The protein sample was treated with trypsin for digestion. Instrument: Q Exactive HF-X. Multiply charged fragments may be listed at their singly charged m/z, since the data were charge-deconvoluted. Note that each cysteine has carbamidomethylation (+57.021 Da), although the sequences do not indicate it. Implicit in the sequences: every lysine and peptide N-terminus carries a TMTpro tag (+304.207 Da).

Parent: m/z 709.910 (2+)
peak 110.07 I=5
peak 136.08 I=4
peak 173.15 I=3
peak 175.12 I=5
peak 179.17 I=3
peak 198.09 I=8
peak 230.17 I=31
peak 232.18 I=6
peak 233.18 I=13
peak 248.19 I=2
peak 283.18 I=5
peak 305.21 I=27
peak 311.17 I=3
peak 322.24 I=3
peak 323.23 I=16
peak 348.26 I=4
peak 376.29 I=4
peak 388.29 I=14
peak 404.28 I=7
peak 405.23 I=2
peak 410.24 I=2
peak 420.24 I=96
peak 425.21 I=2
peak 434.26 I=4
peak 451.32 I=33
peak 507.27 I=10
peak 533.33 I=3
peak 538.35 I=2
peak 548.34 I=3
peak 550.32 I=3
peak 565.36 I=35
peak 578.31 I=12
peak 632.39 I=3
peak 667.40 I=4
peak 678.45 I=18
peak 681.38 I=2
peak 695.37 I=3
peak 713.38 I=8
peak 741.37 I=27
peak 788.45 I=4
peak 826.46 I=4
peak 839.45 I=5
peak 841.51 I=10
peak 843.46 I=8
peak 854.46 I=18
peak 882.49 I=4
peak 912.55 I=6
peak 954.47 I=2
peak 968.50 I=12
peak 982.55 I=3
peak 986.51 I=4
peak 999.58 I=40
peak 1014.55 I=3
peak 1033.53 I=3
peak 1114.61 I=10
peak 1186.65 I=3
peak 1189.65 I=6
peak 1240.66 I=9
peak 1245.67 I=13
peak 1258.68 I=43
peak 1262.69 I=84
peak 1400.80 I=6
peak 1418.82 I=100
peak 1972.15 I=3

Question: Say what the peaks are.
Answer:
- 451.32: y1 +K
- 565.36: y2 +N
- 678.45: y3 +I
- 841.51: y4 +Y
- 912.55: y5 +A
- 999.58: y6 +S
- 420.24: b1 +N[Deamidated]
- 507.27: b2 +S
- 578.31: b3 +A
- 741.37: b4 +Y
- 854.46: b5 +I
- 968.50: b6 +N
- 548.34: y2-NH3
- 982.55: y6-NH3
- 550.32: a3
- 713.38: a4
- 826.46: a5
- 1418.82: prec
- 136.08: immonium Y
- 305.21: cleaved tag

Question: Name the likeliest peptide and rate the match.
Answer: N[Deamidated]SAYINK
Assignment confidence: 99%